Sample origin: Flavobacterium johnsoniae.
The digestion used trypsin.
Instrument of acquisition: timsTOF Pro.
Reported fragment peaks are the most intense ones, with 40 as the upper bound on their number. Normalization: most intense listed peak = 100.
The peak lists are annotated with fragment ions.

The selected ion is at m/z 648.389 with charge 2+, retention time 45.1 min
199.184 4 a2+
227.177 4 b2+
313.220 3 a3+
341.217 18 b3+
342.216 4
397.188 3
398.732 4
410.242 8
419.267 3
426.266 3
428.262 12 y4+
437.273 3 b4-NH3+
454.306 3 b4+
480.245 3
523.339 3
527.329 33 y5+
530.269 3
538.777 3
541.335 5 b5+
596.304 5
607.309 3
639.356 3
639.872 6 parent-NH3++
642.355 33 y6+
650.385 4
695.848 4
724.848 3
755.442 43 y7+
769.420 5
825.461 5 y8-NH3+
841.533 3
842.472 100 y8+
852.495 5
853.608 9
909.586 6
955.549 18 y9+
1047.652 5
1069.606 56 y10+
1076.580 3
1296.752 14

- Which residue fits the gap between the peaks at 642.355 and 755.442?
  A gap of 113.087 fits leucine or isoleucine (L/I), residue mass 113.084.

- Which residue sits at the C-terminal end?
  Arginine [R].

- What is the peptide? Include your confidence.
  IINISLDVPVGR (prob. 99%)

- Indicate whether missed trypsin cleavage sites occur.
  Zero.